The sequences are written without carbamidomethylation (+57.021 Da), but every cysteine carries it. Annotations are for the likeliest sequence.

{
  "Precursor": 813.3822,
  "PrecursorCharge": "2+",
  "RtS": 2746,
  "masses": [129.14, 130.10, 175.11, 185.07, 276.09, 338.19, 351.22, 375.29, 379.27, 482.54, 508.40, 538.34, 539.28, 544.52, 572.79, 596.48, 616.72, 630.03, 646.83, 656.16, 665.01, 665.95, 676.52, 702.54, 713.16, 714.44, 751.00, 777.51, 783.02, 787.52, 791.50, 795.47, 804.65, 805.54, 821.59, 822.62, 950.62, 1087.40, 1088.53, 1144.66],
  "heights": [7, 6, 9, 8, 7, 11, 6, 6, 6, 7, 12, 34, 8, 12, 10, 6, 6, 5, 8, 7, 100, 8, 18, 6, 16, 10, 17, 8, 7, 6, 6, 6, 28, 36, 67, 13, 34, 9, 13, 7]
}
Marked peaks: 175.11: y(1) +R; 276.09: y(2) +T; 375.29: y(3) +V; 538.34: y(4) +Y; 821.59: y(7) +PAD; 950.62: y(8) +E; 1087.40: y(9) +H; 544.52: y(9)^2; 1144.66: y(10) +G; 572.79: y(10)^2; 665.01: y(12)^2 +PS; 714.44: y(13)^2 +V; 676.52: b(7); 805.54: b(8) +E; 1088.53: b(11) +PAD; 787.52: b(8)-18; 777.51: a(8); 804.65: prec-18^2; 822.62: y(7) 13C
Match: [-17.0265]-QSVPSGHEPADYVTR - 99%
Mods: cyclisation to pyroglutamate on the N-terminus
Molecular formula: C70H104N20O25
Error: +1.0 ppm
Explained intensity: 71%
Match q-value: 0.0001
Order not fixed by the main ion series: Q1-S2, P4-S5, P9-D11

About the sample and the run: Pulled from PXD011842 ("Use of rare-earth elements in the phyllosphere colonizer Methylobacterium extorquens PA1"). Taxonomy: Methylorubrum extorquens PA1. Sample conditions: strain: PA1; material: bacterial cells. Proteolytic enzyme: trypsin. Instrument = Orbitrap Fusion; fragmentation = HCD. Fragments were measured at unit resolution, so match them within 0.5 m/z.